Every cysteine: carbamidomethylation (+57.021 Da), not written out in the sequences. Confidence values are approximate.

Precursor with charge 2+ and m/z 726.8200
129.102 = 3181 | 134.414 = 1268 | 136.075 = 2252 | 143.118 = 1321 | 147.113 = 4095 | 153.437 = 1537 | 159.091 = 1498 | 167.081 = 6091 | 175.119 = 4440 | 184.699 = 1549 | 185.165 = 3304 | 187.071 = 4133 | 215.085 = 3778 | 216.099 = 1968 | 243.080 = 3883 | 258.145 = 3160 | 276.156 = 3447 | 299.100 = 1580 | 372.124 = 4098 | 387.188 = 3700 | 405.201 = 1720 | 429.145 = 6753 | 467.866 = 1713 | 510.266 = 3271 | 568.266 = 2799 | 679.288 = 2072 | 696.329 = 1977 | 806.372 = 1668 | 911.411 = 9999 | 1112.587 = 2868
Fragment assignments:
* 129.102 = y1-H2O
* 136.075 = immonium Y
* 147.113 = y1
* 187.071 = int(EG)
* 215.085 = a2
* 216.099 = int(SQ)
* 243.080 = b2
* 258.145 = y2-H2O
* 276.156 = y2
* 372.124 = b3
* 387.188 = y3-H2O
* 405.201 = y3
* 429.145 = b4
* 568.266 = y4
* 679.288 = y5-NH3
* 696.329 = y5
* 806.372 = y6-H2O
* 911.411 = y7
Peptide: [Glu->pyro-Glu]-EMEGLSQQYEEK (0.75); else none of these (0.25)
Observed mass: 1451.625 Da

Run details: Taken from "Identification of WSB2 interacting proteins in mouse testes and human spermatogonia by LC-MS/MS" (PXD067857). Organisms in this study: Homo sapiens and Mus musculus. The sample: material: testis lysate; treatment: anti-WSB2 pull-down. Proteins were digested with trypsin. Mass spectrometer used: Orbitrap Fusion Lumos. Where isotope peaks gave a fragment's charge, it was converted to its singly charged m/z.